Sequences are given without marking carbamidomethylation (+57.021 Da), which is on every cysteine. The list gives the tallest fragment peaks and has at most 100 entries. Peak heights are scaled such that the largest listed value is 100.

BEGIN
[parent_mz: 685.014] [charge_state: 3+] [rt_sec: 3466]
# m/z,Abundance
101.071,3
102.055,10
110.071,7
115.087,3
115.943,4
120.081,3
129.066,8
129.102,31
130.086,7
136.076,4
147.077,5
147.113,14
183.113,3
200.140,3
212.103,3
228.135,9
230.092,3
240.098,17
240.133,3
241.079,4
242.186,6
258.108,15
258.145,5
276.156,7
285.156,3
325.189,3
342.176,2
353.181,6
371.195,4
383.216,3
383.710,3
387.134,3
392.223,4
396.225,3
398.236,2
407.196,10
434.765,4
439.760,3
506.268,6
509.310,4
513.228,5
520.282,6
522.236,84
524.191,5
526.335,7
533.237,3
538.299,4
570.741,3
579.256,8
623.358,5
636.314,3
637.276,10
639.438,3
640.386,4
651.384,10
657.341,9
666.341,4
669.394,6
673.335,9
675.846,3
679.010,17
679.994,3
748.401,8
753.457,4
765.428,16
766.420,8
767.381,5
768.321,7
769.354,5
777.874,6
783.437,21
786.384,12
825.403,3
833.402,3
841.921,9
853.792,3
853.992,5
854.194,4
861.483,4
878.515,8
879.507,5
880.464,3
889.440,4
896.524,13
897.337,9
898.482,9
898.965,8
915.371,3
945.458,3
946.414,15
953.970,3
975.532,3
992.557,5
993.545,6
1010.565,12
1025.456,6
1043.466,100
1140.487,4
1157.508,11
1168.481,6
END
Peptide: EQLKGINLNPCEHIMEK 99%
Modifications: only the fixed ones | Elemental formula: C87H145N25O28S2 | Calculated monoisotopic mass: 2052.0132 Da | Bond coverage: 14 of 16 | Measured neutral mass: 2052.020 Da | Order taken from the database: E1-Q2, G5-I6
Matched peaks: immonium Q = 101.071, a1 = 102.055, immonium H = 110.071, y1-H2O = 129.102, y1-NH3 = 130.086, y1 = 147.113, internal-IN-CO = 200.140, internal-NP = 212.103, internal-IN = 228.135, b2-H2O = 240.098, b2-NH3 = 241.079, internal-LK = 242.186, b2 = 258.108, y2-H2O = 258.145, y2 = 276.156, internal-GIN = 285.156, internal-LNP = 325.189, internal-NLN = 342.176, b3-H2O = 353.181, b3 = 371.195, b7-H2O^2 = 383.216, b7-NH3^2 = 383.710, internal-PCE = 387.134, b7^2 = 392.223, y3 = 407.196, b8-H2O^2 = 439.760, y8-H2O^2 = 513.228, y4 = 520.282, y8^2 = 522.236, internal-PCEH = 524.191, b5-H2O = 538.299, y9-NH3^2 = 570.741, y9^2 = 579.256, internal-PCEHI = 637.276, b6-H2O = 651.384, y5 = 657.341, b6 = 669.394, parent-H2O^3 = 679.010, b7-H2O = 765.428, b13^2 = 767.381, internal-PCEHIM = 768.321, y6-NH3 = 769.354, y13^2 = 777.874, b7 = 783.437, y6 = 786.384, y14-NH3^2 = 833.402, y14^2 = 841.921, b8-H2O = 878.515, b15^2 = 889.440, b8 = 896.524, y7 = 946.414, b16^2 = 953.970, b9-H2O = 992.557, b9-NH3 = 993.545, b9 = 1010.565, y8-H2O = 1025.456, y8 = 1043.466, y9-NH3 = 1140.487, y9 = 1157.508

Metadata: Bead-beating lysis in 5% SDS, S-Trap digestion with trypsin, 1 µg peptides on 75 cm PepMap C18 nanoLC, 140 min gradient, Orbitrap Exploris 480 DDA top-15. Sample conditions: material: tempeh; extract: SDS lysate, S-Trap tryptic peptides. Digestion protease: trypsin. Fragmentation: HCD; instrument: Orbitrap Exploris 480.